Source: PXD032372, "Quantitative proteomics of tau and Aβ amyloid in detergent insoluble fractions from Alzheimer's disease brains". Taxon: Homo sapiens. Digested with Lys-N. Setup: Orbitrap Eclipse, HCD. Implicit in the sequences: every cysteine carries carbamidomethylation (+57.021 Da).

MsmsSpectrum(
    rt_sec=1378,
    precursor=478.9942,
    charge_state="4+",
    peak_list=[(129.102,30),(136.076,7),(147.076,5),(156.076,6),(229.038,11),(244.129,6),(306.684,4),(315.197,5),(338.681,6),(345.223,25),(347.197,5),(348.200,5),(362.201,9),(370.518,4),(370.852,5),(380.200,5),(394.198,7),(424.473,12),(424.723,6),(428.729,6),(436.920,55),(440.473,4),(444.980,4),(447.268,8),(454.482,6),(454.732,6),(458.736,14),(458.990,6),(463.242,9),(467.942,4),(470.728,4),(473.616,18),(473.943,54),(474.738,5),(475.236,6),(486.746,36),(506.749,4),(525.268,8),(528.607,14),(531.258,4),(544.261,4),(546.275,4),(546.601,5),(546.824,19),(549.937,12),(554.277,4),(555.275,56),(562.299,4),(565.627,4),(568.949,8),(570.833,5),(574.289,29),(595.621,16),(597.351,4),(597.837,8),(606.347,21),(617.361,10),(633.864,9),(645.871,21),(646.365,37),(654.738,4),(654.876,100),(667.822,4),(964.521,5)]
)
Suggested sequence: KFRM(ox)PQPSSGRESPRH, confident
Theoretical neutral mass: 1911.9486 Da; Precursor error: -0.5 ppm; Backbone bonds with an ion: 7 of 15; Protein: NADH dehydrogenase [ubiquinone] flavoprotein 3, mitochondrial (NDUFV3, P56181); Location: 93-108; Measured neutral mass: 1911.948 Da; Order not fixed by the main ion series: R3-M4, S8-R15
Marked peaks:
156.08,y1
338.68,b5^2+
370.52,y10^3+
370.85,y10^3+ M+1
394.20,b6-17^2+
474.74,precursor-17^4+
506.75,y9^2+
546.28,y10-18^2+
546.60,y14^3+
555.28,y10^2+
595.62,y15^3+
667.82,y12^2+